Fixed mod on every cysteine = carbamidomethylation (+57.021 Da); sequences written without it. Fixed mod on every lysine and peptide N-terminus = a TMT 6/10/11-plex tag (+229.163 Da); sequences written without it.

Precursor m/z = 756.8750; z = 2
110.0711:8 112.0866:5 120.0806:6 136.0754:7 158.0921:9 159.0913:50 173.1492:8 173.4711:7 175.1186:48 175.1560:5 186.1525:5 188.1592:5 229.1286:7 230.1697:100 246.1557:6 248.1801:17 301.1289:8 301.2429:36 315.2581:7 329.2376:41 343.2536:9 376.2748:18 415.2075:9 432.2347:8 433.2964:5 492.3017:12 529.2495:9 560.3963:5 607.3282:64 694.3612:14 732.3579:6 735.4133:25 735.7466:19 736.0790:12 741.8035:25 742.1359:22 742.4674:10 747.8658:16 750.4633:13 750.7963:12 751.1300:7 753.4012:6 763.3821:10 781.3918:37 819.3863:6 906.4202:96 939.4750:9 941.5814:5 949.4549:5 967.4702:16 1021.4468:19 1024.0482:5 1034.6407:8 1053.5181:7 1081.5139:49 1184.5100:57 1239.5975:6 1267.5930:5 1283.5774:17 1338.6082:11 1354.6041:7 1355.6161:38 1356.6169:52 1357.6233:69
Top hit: VYDSSWNWAR
Estimated confidence: high, 99%
PTMs: only the fixed ones
Elemental formula: C67[13C]4H98N17[15N]O19
Theoretical neutral mass: 1511.7360 Da
Precursor error: -0.4 ppm
Intensity explained: 63%
Backbone bonds with an ion: 9 of 9
Source protein: Fatty acid synthase subunit alpha (CTHT_0037740, G0S866)
Species: Chaetomium thermophilum
Neutral mass: 1511.735 Da
Stretches of unproven order: none
Fragment ions:
230.1697 whole tag
906.4202 y7
607.3282 b3
1184.5100 y9
159.0913 immonium W
1081.5139 b7
175.1186 y1
329.2376 b1
781.3918 b5
301.2429 a1
1021.4468 y8
747.8658 p-H2O++
967.4702 b6
694.3612 b4
492.3017 b2
763.3821 b5-H2O
158.0921 y1-NH3
529.2495 y4-NH3
415.2075 y3-NH3
939.4750 a6
432.2347 y3
301.1289 int WN
229.1286 y2-NH3
136.0754 immonium Y
1053.5181 a7
819.3863 y6
732.3579 y5
246.1557 y2
1239.5975 a8
753.4012 a5
112.0866 immonium R-NH3
1267.5930 b8
949.4549 b6-H2O

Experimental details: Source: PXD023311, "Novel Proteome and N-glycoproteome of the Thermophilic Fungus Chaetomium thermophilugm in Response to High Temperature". Sample source (organism): Thermochaetoides thermophila. Recorded for this sample: strain: CGMCC 3.17990; material: mycelium; medium: CCM medium; time: 3 days growth; temperature: 30, 50 and 55 °C mixed in one TMT set; fraction: 15. The protease used was trypsin. Instrument: Q Exactive Plus (fragmentation by HCD).